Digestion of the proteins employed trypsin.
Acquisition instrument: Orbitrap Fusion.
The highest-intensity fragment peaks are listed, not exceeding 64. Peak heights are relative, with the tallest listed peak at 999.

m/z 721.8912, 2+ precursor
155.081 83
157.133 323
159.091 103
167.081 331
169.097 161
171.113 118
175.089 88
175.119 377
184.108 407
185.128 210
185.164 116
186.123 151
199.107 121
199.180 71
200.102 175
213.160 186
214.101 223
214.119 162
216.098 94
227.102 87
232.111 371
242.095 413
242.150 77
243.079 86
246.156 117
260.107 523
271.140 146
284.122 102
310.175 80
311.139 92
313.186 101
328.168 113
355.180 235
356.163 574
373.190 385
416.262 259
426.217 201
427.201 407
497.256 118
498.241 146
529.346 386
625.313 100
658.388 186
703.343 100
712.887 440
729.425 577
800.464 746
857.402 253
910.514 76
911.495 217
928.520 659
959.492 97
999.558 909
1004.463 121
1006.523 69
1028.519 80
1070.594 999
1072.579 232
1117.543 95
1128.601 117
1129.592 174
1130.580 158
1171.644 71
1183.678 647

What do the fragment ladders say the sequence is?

With m/z 721.8912 and charge 2+, the precursor has a neutral mass of 1441.768 Da.

Series: y; read from: C-terminus; start: water plus a proton (19.018):
y1 175.119: +156.101 = R
y2 246.156: +71.037 = A
y4 416.262: +170.106 = maybe A + V, or G + L/I; order not shown
y5 529.346: +113.084 = L/I
y6 658.388: +129.042 = E
y7 729.425: +71.037 = A
y8 800.464: +71.039 = A
y9 928.520: +128.056 = Q
y10 999.558: +71.038 = A
y11 1070.594: +71.036 = A
y12 1183.678: +113.084 = L/I
Delta (MH+ - last y): 259.10 = maybe C(+57.02) + V, or M + Q; order not shown

Reading from the N-terminal end, the b series starts at a proton (1.007):
b2 260.107: +259.100 = maybe C(+57.02) + V, or M + Q; order not shown
b3 373.190: +113.083 = L/I

Sequence with mass gaps: [gap 259.100]LAAQAAEL[gap 170.106]AR. L = Leu or Ile.

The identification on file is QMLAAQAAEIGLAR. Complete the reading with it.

QM weighs 259.099, for the gap of 259.100.
GL weighs 170.106, for the gap of 170.106.
Its calculated mass is 1441.771 Da, and the precursor gives 1441.768.

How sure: 99%
Ions assigned: y1 +R (175.12), y2 +A (246.16), y4 +GL (416.26), y5 +I (529.35), y6 +E (658.39), y7 +A (729.43), y8 +A (800.46), y9 +Q (928.52), y10 +A (999.56), y11 +A (1070.59), y12 +L (1183.68), b2 +QM (260.11), b3 +L (373.19), y9-H2O (910.51), y9-NH3 (911.50), b2-H2O (242.10), b2-NH3 (243.08), b3-H2O (355.18), b3-NH3 (356.16), b4-H2O (426.22), b4-NH3 (427.20), b5-H2O (497.26), b5-NH3 (498.24), b6-H2O (625.31), a2 (232.11), p-H2O++ (712.89), LA-CO internal (157.13), IG internal (171.11), LA internal (185.13), AQ internal (200.10), GLA internal (242.15), AAQ internal (271.14)